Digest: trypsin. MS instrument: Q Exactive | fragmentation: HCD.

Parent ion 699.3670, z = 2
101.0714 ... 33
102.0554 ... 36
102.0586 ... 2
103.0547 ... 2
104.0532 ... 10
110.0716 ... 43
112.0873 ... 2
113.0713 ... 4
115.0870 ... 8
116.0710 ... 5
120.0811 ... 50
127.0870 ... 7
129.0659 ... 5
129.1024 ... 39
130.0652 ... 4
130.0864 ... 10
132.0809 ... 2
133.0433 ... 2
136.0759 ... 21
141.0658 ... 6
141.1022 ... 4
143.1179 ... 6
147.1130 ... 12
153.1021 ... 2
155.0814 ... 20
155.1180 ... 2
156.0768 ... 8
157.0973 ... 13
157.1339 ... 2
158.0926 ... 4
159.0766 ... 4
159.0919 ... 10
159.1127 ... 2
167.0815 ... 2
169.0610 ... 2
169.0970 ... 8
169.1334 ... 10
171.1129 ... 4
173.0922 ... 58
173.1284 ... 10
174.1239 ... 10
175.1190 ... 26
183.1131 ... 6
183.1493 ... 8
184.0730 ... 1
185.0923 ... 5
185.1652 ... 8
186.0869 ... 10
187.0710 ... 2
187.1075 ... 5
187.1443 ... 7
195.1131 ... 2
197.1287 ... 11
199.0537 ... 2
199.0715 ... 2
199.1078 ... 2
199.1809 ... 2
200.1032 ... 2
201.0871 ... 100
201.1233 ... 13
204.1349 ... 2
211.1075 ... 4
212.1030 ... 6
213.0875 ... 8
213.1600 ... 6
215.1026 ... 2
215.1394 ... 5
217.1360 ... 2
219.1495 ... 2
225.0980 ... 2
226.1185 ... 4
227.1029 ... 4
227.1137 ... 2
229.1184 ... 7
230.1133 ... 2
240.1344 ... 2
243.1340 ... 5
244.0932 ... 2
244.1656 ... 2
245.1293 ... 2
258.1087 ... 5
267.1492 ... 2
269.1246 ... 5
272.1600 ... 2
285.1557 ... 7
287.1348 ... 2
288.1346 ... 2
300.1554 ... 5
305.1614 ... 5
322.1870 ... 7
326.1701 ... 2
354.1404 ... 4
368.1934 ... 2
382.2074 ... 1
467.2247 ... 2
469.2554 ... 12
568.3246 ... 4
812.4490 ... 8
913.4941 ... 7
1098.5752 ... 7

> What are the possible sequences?
  AEVGQTIMVFFR, 99%

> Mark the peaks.
101.0714 is immonium Q; 102.0554 is immonium E; 104.0532 is immonium M; 112.0873 is immonium R-NH3; 120.0811 is immonium F; 158.0926 is y1-NH3+; 173.0922 is a2+; 175.1190 is y1+; 201.0871 is b2+; 269.1246 is int GQT-H2O; 272.1600 is a3+; 285.1557 is int VGQ; 287.1348 is int GQT; 300.1554 is b3+; 305.1614 is y2-NH3+; 322.1870 is y2+; 467.2247 is b5-H2O+; 469.2554 is y3+; 568.3246 is y4+; 812.4490 is y6+; 913.4941 is y7+; 1098.5752 is y9+

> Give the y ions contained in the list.
y1, y2, y3, y4, y6, y7 and y9.

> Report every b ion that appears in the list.
b2 and b3.

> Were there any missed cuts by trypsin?
Missed sites: 0.